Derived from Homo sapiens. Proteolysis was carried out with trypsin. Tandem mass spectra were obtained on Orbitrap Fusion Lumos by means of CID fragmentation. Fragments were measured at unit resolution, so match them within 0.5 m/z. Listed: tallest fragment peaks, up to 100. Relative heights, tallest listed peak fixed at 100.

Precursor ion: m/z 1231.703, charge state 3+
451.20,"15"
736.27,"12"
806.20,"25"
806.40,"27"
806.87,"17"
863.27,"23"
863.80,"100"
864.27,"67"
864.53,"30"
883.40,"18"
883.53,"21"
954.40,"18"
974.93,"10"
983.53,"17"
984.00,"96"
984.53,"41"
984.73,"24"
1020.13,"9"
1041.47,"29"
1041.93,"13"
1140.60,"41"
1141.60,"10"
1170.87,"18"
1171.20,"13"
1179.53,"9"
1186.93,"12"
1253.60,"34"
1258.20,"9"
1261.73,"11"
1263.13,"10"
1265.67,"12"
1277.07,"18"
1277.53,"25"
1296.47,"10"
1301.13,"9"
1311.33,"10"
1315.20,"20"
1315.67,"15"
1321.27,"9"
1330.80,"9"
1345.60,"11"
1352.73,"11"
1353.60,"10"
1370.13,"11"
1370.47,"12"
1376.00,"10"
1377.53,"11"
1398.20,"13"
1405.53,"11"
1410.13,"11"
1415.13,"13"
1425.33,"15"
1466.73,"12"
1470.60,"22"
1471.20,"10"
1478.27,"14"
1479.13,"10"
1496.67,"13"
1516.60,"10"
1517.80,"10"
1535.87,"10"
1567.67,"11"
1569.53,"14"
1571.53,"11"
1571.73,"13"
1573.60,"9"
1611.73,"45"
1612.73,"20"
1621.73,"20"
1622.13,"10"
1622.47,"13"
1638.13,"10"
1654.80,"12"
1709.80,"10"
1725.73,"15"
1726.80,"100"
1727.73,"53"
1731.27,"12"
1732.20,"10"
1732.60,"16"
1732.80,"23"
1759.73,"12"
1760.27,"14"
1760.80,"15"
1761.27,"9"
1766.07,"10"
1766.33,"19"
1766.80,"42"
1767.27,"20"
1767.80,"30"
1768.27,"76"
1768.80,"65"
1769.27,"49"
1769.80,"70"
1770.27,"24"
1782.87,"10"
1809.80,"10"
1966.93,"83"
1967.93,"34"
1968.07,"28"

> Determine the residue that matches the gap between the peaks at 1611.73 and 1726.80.
They sit 115.07 apart, and that matches aspartate (D) (residue mass 115.03).

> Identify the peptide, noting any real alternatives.
(tmtpro)-NGFIQSLK(tmtpro)DDPSQSTNVLGEAK(tmtpro)K(tmtpro) (prob. 99%)

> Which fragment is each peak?
451.20 y1, 736.27 b4, 806.40 b9 2+, 863.80 b10 2+, 864.27 b5, 883.53 y2, 954.40 y3, 984.00 y13 2+, 1020.13 b13 2+, 1041.47 y14 2+, 1140.60 y5, 1141.60 y5 13C, 1170.87 b16 2+, 1253.60 y6, 1277.53 b18 2+, 1315.20 y16 2+, 1352.73 y7, 1353.60 y7 13C, 1370.13 b20 2+, 1405.53 b21 2+, 1415.13 y18 2+, 1466.73 y8, 1496.67 b8, 1535.87 y20 2+, 1567.67 y9, 1611.73 b9, 1612.73 b9 13C, 1621.73 b22 2+, 1654.80 y10, 1709.80 b10-NH3, 1726.80 b10, 1727.73 b10 13C, 1782.87 y11, 1966.93 y13, 1967.93 y13 13C

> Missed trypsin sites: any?
2, located after K8 and K22.

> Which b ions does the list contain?
b4, b5, b8, b9, b10, b13, b16, b18, b20, b21 and b22.